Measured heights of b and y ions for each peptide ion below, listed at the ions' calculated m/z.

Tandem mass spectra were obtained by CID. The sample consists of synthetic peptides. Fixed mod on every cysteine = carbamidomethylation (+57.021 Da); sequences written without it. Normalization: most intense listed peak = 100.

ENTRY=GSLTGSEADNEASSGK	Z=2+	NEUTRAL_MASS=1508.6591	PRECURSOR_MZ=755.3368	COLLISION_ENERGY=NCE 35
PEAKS
258.145 ... 1 (b3)
291.166 ... 17 (y3)
359.193 ... 17 (b4)
378.198 ... 33 (y4)
404.178 ... 1 (y8^2)
416.214 ... 7 (b5)
439.696 ... 1 (y9^2)
449.235 ... 17 (y5)
503.246 ... 3 (b6)
504.217 ... 1 (y10^2)
547.733 ... 1 (y11^2)
576.244 ... 1 (y12^2)
578.278 ... 15 (y6)
626.768 ... 61 (y13^2)
632.289 ... 18 (b7)
683.310 ... 32 (y14^2)
692.321 ... 40 (y7)
703.326 ... 14 (b8)
726.826 ... 1 (y15^2)
807.348 ... 62 (y8)
818.353 ... 20 (b9)
878.385 ... 100 (y9)
932.396 ... 4 (b10)
1007.428 ... 53 (y10)
1061.438 ... 11 (b11)
1094.460 ... 44 (y11)
1132.475 ... 21 (b12)
1151.481 ... 84 (y12)
1219.507 ... 14 (b13)
1252.529 ... 25 (y13)
1306.539 ... 6 (b14)
1363.561 ... 3 (b15)
1365.613 ... 1 (y14)

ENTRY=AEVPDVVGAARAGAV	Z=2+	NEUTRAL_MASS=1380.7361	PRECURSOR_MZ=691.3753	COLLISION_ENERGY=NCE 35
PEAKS
201.087 ... 2 (b2)
246.145 ... 1 (y3)
300.155 ... 6 (b3)
317.182 ... 2 (y4)
386.227 ... 1 (y9^2)
397.208 ... 1 (b4)
473.283 ... 7 (y5)
493.275 ... 1 (y11^2)
512.235 ... 1 (b5)
533.288 ... 2 (b11^2)
541.801 ... 100 (y12^2)
544.320 ... 10 (y6)
568.807 ... 1 (b12^2)
591.336 ... 24 (y13^2)
597.317 ... 3 (b13^2)
611.304 ... 16 (b6)
615.357 ... 4 (y7)
632.836 ... 28 (b14^2)
672.379 ... 31 (y8)
710.372 ... 13 (b7)
767.393 ... 3 (b8)
771.447 ... 24 (y9)
838.430 ... 6 (b9)
870.516 ... 3 (y10)
909.468 ... 6 (b10)
985.543 ... 1 (y11)
1065.569 ... 7 (b11)
1082.595 ... 32 (y12)
1136.606 ... 2 (b12)
1181.664 ... 1 (y13)
1193.627 ... 1 (b13)
1264.664 ... 1 (b14)

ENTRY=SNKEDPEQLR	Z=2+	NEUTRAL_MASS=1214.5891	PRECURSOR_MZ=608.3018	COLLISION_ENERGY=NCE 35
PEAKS
175.119 ... 1 (y1)
202.082 ... 1 (b2)
288.203 ... 3 (y2)
330.177 ... 5 (b3)
379.196 ... 1 (y6^2)
416.262 ... 5 (y3)
459.220 ... 15 (b4)
507.764 ... 37 (y8^2)
521.246 ... 1 (b9^2)
545.304 ... 2 (y4)
564.786 ... 4 (y9^2)
574.247 ... 54 (b5)
642.357 ... 100 (y5)
671.299 ... 1 (b6)
757.384 ... 36 (y6)
800.342 ... 3 (b7)
886.427 ... 44 (y7)
928.401 ... 2 (b8)
1014.521 ... 5 (y8)
1041.485 ... 4 (b9)
1128.564 ... 1 (y9)

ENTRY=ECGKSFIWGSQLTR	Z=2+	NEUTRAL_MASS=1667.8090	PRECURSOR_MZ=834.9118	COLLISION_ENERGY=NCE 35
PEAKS
276.167 ... 2 (y2)
290.081 ... 1 (b2)
347.102 ... 3 (b3)
389.251 ... 3 (y3)
424.225 ... 1 (y7^2)
475.197 ... 2 (b4)
517.309 ... 3 (y4)
533.245 ... 3 (b9^2)
554.301 ... 1 (y9^2)
562.229 ... 3 (b5)
576.761 ... 2 (b10^2)
604.341 ... 6 (y5)
640.790 ... 3 (b11^2)
661.363 ... 40 (y6)
690.375 ... 10 (y12^2)
697.332 ... 2 (b12^2)
709.297 ... 3 (b6)
770.390 ... 100 (y13^2)
822.381 ... 10 (b7)
847.442 ... 65 (y7)
960.526 ... 26 (y8)
1008.461 ... 9 (b8)
1065.482 ... 1 (b9)
1107.595 ... 21 (y9)
1152.514 ... 2 (b10)
1194.627 ... 39 (y10)
1280.573 ... 1 (b11)
1322.722 ... 1 (y11)
1379.743 ... 3 (y12)
1393.657 ... 1 (b12)
1494.705 ... 3 (b13)
1539.774 ... 1 (y13)

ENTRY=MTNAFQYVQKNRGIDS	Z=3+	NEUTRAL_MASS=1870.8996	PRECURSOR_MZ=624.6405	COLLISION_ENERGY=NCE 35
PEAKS
221.077 ... 1 (y2)
233.095 ... 7 (b2)
274.145 ... 1 (y5^2)
331.167 ... 1 (y6^2)
334.161 ... 1 (y3)
347.138 ... 2 (b3)
391.182 ... 1 (y4)
395.214 ... 1 (y7^2)
418.175 ... 6 (b4)
459.244 ... 2 (y8^2)
508.778 ... 3 (y9^2)
547.283 ... 4 (y5)
565.244 ... 3 (b5)
590.309 ... 10 (y10^2)
606.298 ... 8 (b10^2)
654.339 ... 8 (y11^2)
661.326 ... 2 (y6)
663.319 ... 1 (b11^2)
693.302 ... 1 (b6)
727.873 ... 36 (y12^2)
741.370 ... 4 (b12^2)
763.392 ... 19 (y13^2)
769.880 ... 2 (b13^2)
789.421 ... 1 (y7)
820.413 ... 100 (y14^2)
826.422 ... 16 (b14^2)
856.366 ... 1 (b7)
870.937 ... 90 (y15^2)
883.936 ... 13 (b15^2)
917.480 ... 1 (y8)
955.434 ... 1 (b8)
1016.548 ... 1 (y9)
1083.493 ... 1 (b9)
1179.612 ... 1 (y10)
1307.670 ... 1 (y11)
1454.739 ... 1 (y12)

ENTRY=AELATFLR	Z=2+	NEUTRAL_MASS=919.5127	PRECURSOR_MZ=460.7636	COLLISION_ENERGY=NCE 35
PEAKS
175.119 ... 4 (y1)
201.087 ... 52 (b2)
268.663 ... 1 (y4^2)
288.203 ... 7 (y2)
304.182 ... 1 (y5^2)
314.171 ... 30 (b3)
360.724 ... 10 (y6^2)
385.208 ... 27 (b4)
425.245 ... 3 (y7^2)
435.271 ... 21 (y3)
486.256 ... 9 (b5)
536.319 ... 51 (y4)
607.356 ... 62 (y5)
633.324 ... 4 (b6)
720.440 ... 100 (y6)
746.408 ... 5 (b7)
849.483 ... 1 (y7)

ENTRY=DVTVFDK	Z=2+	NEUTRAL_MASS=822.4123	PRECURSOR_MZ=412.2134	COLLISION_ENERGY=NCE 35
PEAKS
147.113 ... 2 (y1)
215.103 ... 37 (b2)
254.642 ... 1 (y4^2)
262.140 ... 2 (y2)
305.166 ... 1 (y5^2)
316.150 ... 6 (b3)
354.700 ... 1 (y6^2)
409.208 ... 1 (y3)
415.219 ... 1 (b4)
508.277 ... 11 (y4)
562.287 ... 1 (b5)
609.324 ... 100 (y5)
677.314 ... 1 (b6)
708.393 ... 1 (y6)

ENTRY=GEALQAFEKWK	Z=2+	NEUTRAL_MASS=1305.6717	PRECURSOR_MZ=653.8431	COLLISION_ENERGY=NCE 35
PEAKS
187.071 ... 5 (b2)
258.108 ... 28 (b3)
333.192 ... 21 (y2)
369.203 ... 5 (y5^2)
371.193 ... 10 (b4)
404.721 ... 1 (y6^2)
461.287 ... 31 (y3)
468.751 ... 6 (y7^2)
487.751 ... 1 (b9^2)
499.251 ... 4 (b5)
525.293 ... 30 (y8^2)
560.811 ... 100 (y9^2)
570.288 ... 6 (b6)
580.790 ... 2 (b10^2)
590.330 ... 18 (y4)
625.332 ... 8 (y10^2)
717.357 ... 8 (b7)
737.398 ... 36 (y5)
808.435 ... 76 (y6)
846.399 ... 25 (b8)
936.494 ... 54 (y7)
974.494 ... 12 (b9)
1049.578 ... 12 (y8)
1120.615 ... 6 (y9)
1160.573 ... 30 (b10)
1249.658 ... 1 (y10)

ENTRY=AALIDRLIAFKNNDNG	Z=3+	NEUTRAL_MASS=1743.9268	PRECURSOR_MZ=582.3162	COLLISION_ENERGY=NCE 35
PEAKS
190.082 ... 2 (y2)
256.166 ... 14 (b3)
305.109 ... 1 (y3)
331.149 ... 1 (y6^2)
369.250 ... 5 (b4)
377.235 ... 12 (b7^2)
404.683 ... 11 (y7^2)
433.777 ... 100 (b8^2)
440.201 ... 18 (y8^2)
469.295 ... 60 (b9^2)
484.277 ... 2 (b5)
533.195 ... 8 (y5)
542.829 ... 35 (b10^2)
606.877 ... 6 (b11^2)
640.378 ... 11 (b6)
661.290 ... 11 (y6)
688.849 ... 19 (y12^2)
720.920 ... 7 (b13^2)
745.392 ... 47 (y13^2)
753.462 ... 51 (b7)
778.433 ... 53 (b14^2)
801.934 ... 41 (y14^2)
808.358 ... 26 (y7)
835.455 ... 6 (b15^2)
837.452 ... 4 (y15^2)
866.546 ... 26 (b8)
879.396 ... 49 (y8)
937.583 ... 13 (b9)
992.480 ... 7 (y9)
1084.651 ... 2 (b10)
1105.564 ... 1 (y10)
1326.789 ... 1 (b12)
1440.832 ... 1 (b13)

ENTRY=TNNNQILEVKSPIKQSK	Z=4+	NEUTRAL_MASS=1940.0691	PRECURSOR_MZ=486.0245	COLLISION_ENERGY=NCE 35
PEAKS
147.113 ... 2 (y1)
216.098 ... 13 (b2)
234.145 ... 1 (y2)
234.150 ... 1 (y6^3)
245.653 ... 1 (y4^2)
263.161 ... 1 (y7^3)
302.195 ... 2 (y5^2)
330.141 ... 1 (b3)
338.882 ... 7 (y9^3)
350.721 ... 1 (y6^2)
362.203 ... 2 (y3)
394.237 ... 5 (y7^2)
419.591 ... 17 (y11^3)
444.184 ... 4 (b4)
457.285 ... 10 (y12^3)
458.285 ... 16 (y8^2)
490.298 ... 1 (y4)
499.971 ... 12 (y13^3)
507.819 ... 16 (y9^2)
527.298 ... 1 (b14^3)
537.986 ... 19 (y14^3)
572.242 ... 42 (b5)
572.340 ... 42 (y10^2)
576.000 ... 100 (y15^3)
603.382 ... 3 (y5)
614.014 ... 20 (y16^3)
621.328 ... 5 (b11^2)
628.882 ... 66 (y11^2)
685.326 ... 23 (b6)
685.424 ... 23 (y12^2)
700.435 ... 2 (y6)
726.396 ... 2 (b13^2)
749.454 ... 3 (y13^2)
787.467 ... 2 (y7)
790.444 ... 1 (b14^2)
798.410 ... 2 (b7)
806.475 ... 2 (y14^2)
915.562 ... 1 (y8)
920.518 ... 1 (y16^2)
927.453 ... 1 (b8)
1026.521 ... 1 (b9)